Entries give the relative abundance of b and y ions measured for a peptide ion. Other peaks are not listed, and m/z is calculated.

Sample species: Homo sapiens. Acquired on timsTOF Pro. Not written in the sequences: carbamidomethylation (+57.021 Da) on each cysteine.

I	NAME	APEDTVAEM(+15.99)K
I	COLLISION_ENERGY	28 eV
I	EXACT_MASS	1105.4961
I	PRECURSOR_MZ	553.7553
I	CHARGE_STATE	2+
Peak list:
[298.140]=52 b3,
[423.191]=100 y3,
[494.228]=16 y4,
[514.214]=11 b5,
[593.296]=63 y5,
[613.283]=36 b6,
[684.320]=33 b7,
[694.344]=43 y6,
[809.371]=13 y7,
[938.414]=42 y8,
[1035.466]=38 y9

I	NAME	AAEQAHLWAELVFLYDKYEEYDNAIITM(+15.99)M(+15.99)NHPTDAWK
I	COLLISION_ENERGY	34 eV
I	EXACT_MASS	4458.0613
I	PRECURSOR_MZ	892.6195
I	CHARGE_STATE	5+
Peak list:
[554.265]=65 b10^2+,
[660.341]=100 b12^2+,
[682.292]=11 y11^2+,
[717.357]=46 y6,
[721.363]=54 b7,
[733.875]=36 b13^2+,
[738.834]=71 y12^2+,
[790.417]=73 b14^2+,
[795.376]=52 y13^2+,
[830.895]=61 y14^2+,
[871.949]=44 b15^2+,
[887.916]=37 y15^2+,
[907.442]=50 b8,
[993.510]=50 b17^2+,
[1026.961]=35 y17^2+,
[1075.041]=40 b18^2+,
[1107.522]=44 b10,
[1139.563]=45 b19^2+,
[1204.084]=12 b20^2+,
[1220.606]=26 b11,
[1343.129]=92 b22^2+

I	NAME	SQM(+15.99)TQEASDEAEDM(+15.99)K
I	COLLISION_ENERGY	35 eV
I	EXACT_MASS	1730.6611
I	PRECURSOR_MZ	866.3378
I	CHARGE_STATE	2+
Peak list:
[363.133]=77 b3,
[409.175]=100 y3,
[609.255]=42 y5,
[721.282]=58 b6,
[792.319]=47 b7,
[940.356]=35 y8,
[1011.394]=62 y9,
[1268.495]=55 y11

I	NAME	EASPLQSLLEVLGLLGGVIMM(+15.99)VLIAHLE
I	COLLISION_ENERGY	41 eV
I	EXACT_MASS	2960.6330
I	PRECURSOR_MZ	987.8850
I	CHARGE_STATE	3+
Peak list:
[398.203]=87 y3,
[469.241]=59 y4,
[498.256]=83 b5,
[536.780]=100 y9^2+,
[582.325]=86 y5,
[695.409]=56 y6,
[713.346]=30 b7,
[756.420]=90 y14^2+,
[794.477]=27 y7,
[826.430]=39 b8,
[939.515]=59 b9,
[941.512]=65 y8,
[1068.557]=81 b10,
[1072.553]=25 y9,
[1167.626]=52 b11,
[1185.637]=21 y10,
[1398.748]=29 y13

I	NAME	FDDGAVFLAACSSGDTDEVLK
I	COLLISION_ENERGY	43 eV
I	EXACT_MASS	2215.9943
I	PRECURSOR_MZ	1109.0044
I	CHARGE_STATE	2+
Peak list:
[260.197]=47 y2,
[359.265]=78 y3,
[488.308]=25 y4,
[506.188]=100 b5,
[603.335]=40 y5,
[605.257]=66 b6,
[704.383]=23 y6,
[752.325]=77 b7,
[819.409]=67 y7,
[865.409]=25 b8,
[876.431]=59 y8,
[936.446]=70 b9,
[963.463]=37 y9,
[1007.483]=43 b10,
[1050.495]=49 y10,
[1210.526]=42 y11,
[1281.563]=57 y12,
[1352.600]=44 y13,
[1614.674]=27 b16

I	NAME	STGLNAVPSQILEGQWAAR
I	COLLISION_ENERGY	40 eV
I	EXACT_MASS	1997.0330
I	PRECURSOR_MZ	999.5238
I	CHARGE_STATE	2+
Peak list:
[246.156]=38 y2,
[317.193]=52 y3,
[359.193]=30 b4,
[473.235]=39 b5,
[503.272]=30 y4,
[544.273]=52 b6,
[631.331]=42 y5,
[643.341]=100 b7,
[688.353]=79 y6,
[740.394]=45 b8,
[817.395]=51 y7,
[827.426]=43 b9,
[930.479]=44 y8,
[955.484]=31 b10,
[1043.563]=14 y9,
[1068.568]=90 b11,
[1171.622]=12 y10,
[1181.652]=31 b12,
[1258.654]=31 y11,
[1310.695]=22 b13,
[1355.707]=75 y12,
[1454.775]=23 y13

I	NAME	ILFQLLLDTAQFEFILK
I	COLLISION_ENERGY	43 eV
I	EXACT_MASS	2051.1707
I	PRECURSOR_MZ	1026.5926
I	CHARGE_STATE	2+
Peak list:
[502.302]=100 b4,
[520.349]=69 y4,
[615.386]=60 b5,
[728.471]=94 b6,
[796.460]=64 y6,
[841.555]=66 b7,
[924.519]=84 y7,
[956.582]=62 b8,
[995.556]=80 y8,
[1128.666]=63 b10,
[1211.631]=68 y10,
[1324.715]=61 y11

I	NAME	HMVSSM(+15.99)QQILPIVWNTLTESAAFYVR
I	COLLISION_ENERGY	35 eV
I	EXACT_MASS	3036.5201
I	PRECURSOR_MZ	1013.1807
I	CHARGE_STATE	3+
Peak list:
[437.251]=50 y3,
[529.742]=91 b9^2+,
[584.319]=38 y4,
[586.284]=39 b10^2+,
[655.356]=41 y5,
[689.275]=25 b6,
[726.393]=59 y6,
[740.886]=100 b13^2+,
[833.926]=31 b14^2+,
[942.468]=71 y8,
[945.392]=12 b8,
[1043.516]=48 y9,
[1171.560]=20 b10

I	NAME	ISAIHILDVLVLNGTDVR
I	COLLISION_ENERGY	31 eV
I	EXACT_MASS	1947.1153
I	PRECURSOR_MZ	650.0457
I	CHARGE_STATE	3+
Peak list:
[274.187]=32 y2,
[374.739]=72 b7^2+,
[432.253]=100 b8^2+,
[481.787]=44 b9^2+,
[522.303]=59 b5,
[538.329]=60 b10^2+,
[547.283]=71 y5,
[587.863]=39 b11^2+,
[635.388]=59 b6,
[661.326]=51 y6,
[729.938]=70 b14^2+,
[748.472]=31 b7,
[774.410]=62 y7,
[863.499]=36 b8,
[873.479]=49 y8,
[962.567]=32 b9,
[986.563]=34 y9,
[1075.651]=14 b10

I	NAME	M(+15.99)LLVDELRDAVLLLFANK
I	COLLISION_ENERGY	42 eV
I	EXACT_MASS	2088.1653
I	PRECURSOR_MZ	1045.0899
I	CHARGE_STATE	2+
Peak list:
[374.211]=58 b3,
[473.279]=77 b4,
[479.261]=100 y4,
[588.306]=92 b5,
[592.345]=37 y5,
[705.429]=21 y6,
[717.349]=98 b6,
[818.513]=45 y7,
[986.534]=64 b8,
[1271.666]=9 b11

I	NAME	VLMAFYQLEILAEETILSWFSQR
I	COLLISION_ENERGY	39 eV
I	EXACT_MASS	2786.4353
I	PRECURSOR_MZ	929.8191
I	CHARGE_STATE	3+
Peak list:
[303.178]=37 y2,
[344.200]=26 b3,
[390.210]=17 y3,
[415.237]=45 b4,
[462.240]=33 y7^2+,
[518.782]=28 y8^2+,
[537.278]=14 y4,
[562.306]=23 b5,
[723.357]=43 y5,
[725.369]=17 b6,
[790.409]=35 y13^2+,
[810.389]=100 y6,
[846.951]=9 y14^2+,
[853.428]=34 b7,
[923.473]=36 y7,
[966.512]=26 b8,
[1036.557]=11 y8,
[1095.554]=24 b9,
[1137.605]=6 y9,
[1208.638]=17 b10,
[1266.648]=8 y10,
[1344.691]=16 y22^2+,
[1392.760]=9 b12,
[1395.690]=12 y11,
[1466.727]=27 y12

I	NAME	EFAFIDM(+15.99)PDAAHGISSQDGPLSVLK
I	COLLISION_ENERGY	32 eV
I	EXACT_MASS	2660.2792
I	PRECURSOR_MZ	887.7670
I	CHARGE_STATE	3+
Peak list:
[277.118]=76 b2,
[348.155]=99 b3,
[495.224]=60 b4,
[608.308]=100 b5,
[681.295]=100 b12^2+,
[713.456]=81 y7,
[723.335]=60 b6,
[896.465]=78 y18^2+,
[969.983]=49 y19^2+,
[1027.497]=90 y20^2+,
[1084.039]=95 y21^2+,
[1130.605]=63 y11,
[1193.091]=93 y23^2+